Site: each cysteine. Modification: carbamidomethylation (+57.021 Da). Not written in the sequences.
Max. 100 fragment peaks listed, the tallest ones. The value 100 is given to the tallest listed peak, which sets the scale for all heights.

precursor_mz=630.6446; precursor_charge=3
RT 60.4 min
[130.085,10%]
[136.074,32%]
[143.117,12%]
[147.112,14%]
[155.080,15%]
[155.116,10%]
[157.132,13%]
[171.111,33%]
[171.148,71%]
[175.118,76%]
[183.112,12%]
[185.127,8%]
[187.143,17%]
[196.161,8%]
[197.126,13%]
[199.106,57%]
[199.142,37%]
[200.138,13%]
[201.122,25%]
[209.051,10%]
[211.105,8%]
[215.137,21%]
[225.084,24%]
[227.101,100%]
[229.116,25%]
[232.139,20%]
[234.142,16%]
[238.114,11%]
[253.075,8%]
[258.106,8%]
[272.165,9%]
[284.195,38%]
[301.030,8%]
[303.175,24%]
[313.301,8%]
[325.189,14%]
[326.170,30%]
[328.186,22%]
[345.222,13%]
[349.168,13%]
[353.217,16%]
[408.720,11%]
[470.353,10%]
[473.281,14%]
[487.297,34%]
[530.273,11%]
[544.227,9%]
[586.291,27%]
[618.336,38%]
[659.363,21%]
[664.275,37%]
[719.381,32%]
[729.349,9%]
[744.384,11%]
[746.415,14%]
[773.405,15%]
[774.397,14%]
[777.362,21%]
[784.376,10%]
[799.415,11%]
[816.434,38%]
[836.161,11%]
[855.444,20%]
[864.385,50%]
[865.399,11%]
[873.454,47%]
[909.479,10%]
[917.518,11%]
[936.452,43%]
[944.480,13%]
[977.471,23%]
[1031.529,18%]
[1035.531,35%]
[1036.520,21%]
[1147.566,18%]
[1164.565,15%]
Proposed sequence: VVELSDTDSAGPTMAQIR (confidence 99%)
Mods: none | Formula: C78H132N22O30S | Precursor error: -4.3 ppm | Intensity explained: 29% | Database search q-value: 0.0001 | From protein: DNA polymerase III subunit gamma/tau (dnaX, A0A0K2G706) | Location: 531-548 | Observed mass: 1888.912 Da | Order not fixed by the main ion series: L4-T7, A15-I17
Ions assigned: y1 175.118, y4 487.297, y5 618.336, y6 719.381, y7 816.434, y7^2 408.720, y8 873.454, y9 944.480, y10 1031.529, b2 199.142, b3 328.186, b7 744.384, y7-NH3 799.415, y8-H2O 855.444, a2 171.148

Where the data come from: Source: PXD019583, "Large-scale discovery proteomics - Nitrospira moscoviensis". Source organism: Nitrospira moscoviensis. Conditions of this sample: run type: fraction series; strain: M-1; genome: NZ_CP011801.1; material: cells; medium: NOB mineral salts medium with nitrite; setting: membrane bioreactor, steady state; extract: soluble protein fraction, high pH reversed-phase fractionated; fraction: high pH fraction 4. Proteins were digested with trypsin. The spectra were recorded on Q Exactive.